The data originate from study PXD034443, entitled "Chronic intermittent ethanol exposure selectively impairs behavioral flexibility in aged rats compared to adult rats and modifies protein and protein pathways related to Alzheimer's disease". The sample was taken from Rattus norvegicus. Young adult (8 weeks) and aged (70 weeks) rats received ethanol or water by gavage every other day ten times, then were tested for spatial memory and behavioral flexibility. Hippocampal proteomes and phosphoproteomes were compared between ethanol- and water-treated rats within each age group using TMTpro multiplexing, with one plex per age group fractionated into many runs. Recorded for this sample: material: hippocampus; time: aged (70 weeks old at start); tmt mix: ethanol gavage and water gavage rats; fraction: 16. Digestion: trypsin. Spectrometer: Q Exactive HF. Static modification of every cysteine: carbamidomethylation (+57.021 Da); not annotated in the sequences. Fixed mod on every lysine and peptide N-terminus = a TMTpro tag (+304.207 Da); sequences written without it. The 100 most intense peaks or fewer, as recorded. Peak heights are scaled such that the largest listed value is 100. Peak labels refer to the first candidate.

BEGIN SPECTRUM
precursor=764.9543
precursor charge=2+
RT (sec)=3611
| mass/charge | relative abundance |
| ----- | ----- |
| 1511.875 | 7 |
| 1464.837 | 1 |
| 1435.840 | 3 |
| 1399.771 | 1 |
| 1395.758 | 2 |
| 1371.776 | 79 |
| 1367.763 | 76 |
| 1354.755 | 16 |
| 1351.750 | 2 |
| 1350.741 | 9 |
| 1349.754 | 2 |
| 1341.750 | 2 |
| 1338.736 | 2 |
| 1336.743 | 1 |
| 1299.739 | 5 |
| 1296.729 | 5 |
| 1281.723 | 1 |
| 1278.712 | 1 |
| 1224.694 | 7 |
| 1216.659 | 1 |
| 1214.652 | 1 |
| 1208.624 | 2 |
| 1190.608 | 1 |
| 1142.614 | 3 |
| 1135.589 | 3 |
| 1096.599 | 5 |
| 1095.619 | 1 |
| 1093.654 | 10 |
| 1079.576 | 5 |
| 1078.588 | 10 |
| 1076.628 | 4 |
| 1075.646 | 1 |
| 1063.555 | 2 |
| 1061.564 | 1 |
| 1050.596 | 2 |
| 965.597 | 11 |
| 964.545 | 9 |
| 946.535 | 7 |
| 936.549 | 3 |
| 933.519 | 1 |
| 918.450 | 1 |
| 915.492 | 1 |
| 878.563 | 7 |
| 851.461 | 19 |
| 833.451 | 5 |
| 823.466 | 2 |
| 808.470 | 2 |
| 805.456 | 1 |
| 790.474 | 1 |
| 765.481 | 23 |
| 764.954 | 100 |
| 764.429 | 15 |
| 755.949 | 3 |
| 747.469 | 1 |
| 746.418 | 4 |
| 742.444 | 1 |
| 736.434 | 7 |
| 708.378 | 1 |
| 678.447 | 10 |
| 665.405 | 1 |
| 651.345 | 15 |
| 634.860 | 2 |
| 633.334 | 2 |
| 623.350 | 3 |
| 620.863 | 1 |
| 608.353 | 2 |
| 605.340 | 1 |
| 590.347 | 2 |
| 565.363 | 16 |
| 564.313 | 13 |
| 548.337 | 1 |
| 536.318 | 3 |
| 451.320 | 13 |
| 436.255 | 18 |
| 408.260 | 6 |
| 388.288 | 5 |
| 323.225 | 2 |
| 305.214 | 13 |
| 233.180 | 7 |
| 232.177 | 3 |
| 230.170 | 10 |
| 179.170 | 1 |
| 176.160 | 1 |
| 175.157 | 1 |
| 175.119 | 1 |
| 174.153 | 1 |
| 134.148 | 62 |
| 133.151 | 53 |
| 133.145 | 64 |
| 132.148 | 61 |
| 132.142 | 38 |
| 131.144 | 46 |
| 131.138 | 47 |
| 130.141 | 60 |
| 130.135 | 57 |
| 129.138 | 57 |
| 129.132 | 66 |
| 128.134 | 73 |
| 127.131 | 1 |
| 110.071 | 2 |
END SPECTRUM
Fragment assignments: [(451.320, "y1"), (565.363, "y2"), (678.447, "y3"), (878.563, "y5"), (965.597, "y6"), (1093.654, "y7"), (436.255, "b1"), (564.313, "b2"), (651.345, "b3"), (851.461, "b5"), (964.545, "b6"), (1078.588, "b7"), (548.337, "y2-NH3"), (747.469, "y4-H2O"), (1075.646, "y7-H2O"), (1076.628, "y7-NH3"), (633.334, "b3-H2O"), (746.418, "b4-H2O"), (833.451, "b5-H2O"), (946.535, "b6-H2O"), (1061.564, "b7-NH3"), (408.260, "a1"), (536.318, "a2"), (623.350, "a3"), (823.466, "a5"), (936.549, "a6"), (1050.596, "a7"), (755.949, "precursor-H2O²⁺"), (764.954, "precursor²⁺"), (305.214, "cleaved tag"), (127.131, "tag reporter"), (128.134, "tag reporter"), (129.132, "tag reporter"), (129.138, "tag reporter"), (130.135, "tag reporter"), (130.141, "tag reporter"), (131.138, "tag reporter"), (131.144, "tag reporter"), (132.142, "tag reporter"), (132.148, "tag reporter"), (133.145, "tag reporter"), (133.151, "tag reporter"), (134.148, "tag reporter")]
Putative peptide: MQSLSLNK
Confidence: 99%
Modifications: only the fixed ones; Theoretical neutral mass: 1527.8940 Da; Intensity explained: 75%; Residues whose order the peaks leave open: L4-S5